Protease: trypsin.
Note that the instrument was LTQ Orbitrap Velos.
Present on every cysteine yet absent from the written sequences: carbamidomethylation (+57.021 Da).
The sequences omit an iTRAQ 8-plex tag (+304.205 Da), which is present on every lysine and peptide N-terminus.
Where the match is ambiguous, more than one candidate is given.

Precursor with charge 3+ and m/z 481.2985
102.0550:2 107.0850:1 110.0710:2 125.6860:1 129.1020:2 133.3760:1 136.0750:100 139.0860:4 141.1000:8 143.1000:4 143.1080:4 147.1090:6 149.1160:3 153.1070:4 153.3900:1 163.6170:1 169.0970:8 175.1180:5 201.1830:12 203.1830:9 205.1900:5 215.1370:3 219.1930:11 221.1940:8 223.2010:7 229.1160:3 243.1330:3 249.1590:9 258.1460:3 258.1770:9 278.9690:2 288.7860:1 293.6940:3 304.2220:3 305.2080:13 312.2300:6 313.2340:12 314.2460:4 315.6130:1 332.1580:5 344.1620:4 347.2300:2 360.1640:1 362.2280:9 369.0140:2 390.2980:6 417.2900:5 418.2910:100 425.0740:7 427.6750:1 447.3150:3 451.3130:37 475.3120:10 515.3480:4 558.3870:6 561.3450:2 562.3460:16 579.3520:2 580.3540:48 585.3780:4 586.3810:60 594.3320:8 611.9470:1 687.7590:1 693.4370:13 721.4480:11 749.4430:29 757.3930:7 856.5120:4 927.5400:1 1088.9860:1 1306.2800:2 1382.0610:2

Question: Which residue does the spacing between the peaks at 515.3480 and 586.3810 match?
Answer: The residue matching the gap of 71.0330 is alanine (A), residue mass 71.0371.

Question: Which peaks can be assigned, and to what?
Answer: 451.31 [y1], 580.35 [y2], 693.44 [y3], 347.23 [y3^2], 856.51 [y4], 927.54 [y5], 418.29 [b1], 515.35 [b2], 586.38 [b3], 749.44 [b4], 562.35 [y2-H2O], 390.30 [a1], 558.39 [a3], 721.45 [a4], 141.10 [internal PA-CO], 169.10 [internal PA], 215.14 [internal IE-CO], 243.13 [internal IE], 332.16 [internal PAY], 102.06 [immonium E], 136.08 [immonium Y], 305.21 [cleaved tag]

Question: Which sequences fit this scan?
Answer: {"LPAYIEK": "99%"}

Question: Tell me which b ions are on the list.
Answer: b1, b2, b3 and b4.